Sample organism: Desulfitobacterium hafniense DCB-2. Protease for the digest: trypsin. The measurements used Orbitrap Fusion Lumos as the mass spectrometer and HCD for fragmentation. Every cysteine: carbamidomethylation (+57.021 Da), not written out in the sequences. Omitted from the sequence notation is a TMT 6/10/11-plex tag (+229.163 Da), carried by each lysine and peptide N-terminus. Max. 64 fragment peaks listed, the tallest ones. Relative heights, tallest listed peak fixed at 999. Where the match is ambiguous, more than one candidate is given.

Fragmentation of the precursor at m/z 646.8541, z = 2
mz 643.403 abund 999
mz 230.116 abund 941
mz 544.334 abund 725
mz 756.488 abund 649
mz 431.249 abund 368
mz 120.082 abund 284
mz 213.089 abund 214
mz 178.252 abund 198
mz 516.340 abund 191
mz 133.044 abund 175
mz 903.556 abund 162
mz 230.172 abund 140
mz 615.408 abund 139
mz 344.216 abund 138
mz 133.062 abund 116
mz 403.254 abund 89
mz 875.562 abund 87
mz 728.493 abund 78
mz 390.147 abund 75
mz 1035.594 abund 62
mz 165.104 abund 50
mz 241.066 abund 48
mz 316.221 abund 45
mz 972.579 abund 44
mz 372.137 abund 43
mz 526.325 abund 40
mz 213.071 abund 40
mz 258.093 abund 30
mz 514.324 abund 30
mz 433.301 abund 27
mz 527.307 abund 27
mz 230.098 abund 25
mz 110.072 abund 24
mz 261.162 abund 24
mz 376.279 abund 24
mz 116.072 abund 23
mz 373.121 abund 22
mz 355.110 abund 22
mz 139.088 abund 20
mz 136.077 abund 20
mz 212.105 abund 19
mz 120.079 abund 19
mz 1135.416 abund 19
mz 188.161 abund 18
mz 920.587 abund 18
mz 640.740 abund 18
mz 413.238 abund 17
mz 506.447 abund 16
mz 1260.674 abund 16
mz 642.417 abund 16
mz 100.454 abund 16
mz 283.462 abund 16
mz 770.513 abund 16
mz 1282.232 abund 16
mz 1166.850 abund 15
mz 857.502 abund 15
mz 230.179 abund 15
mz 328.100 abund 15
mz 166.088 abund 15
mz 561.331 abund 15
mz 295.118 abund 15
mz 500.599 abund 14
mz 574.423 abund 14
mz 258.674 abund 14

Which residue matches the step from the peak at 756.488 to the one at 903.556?
The match is phenylalanine (F): gap 147.068, residue mass 147.068.

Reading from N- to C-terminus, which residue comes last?
Asparagine, written N.

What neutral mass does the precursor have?
1291.694 Da [(m/z − 1.00728) × 2].

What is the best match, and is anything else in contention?
NSLVLFCPN
Confidence: near certain, 99%

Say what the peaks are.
{"b4": 643.403, "y2": 230.116, "b3": 544.334, "b5": 756.488, "b2": 431.249, "F immonium": 120.082, "y2-NH3": 213.089, "a3": 516.340, "C(cam) immonium": 133.044, "b6": 903.556, "cleaved tag": 230.172, "a4": 615.408, "b1": 344.216, "y1": 133.062, "a2": 403.254, "a6": 875.562, "a5": 728.493, "y3": 390.147, "a1": 316.221, "y3-H2O": 372.137, "b3-H2O": 526.325, "int(CP)": 258.093, "b3-NH3": 527.307, "int(CP-CO)": 230.098, "int(LF)": 261.162, "y3-NH3": 373.121, "y2-H2O": 212.105, "b2-H2O": 413.238}

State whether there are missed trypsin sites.
Missed sites: 0.

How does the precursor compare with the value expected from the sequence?
Theoretical m/z = 646.8472, thus error = +10.7 ppm.

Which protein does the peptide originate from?
DnaA N-terminal domain-containing protein (Dhaf_1987, B8FRB2), residues 47 to 55.

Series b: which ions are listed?
b1, b2, b3, b4, b5 and b6.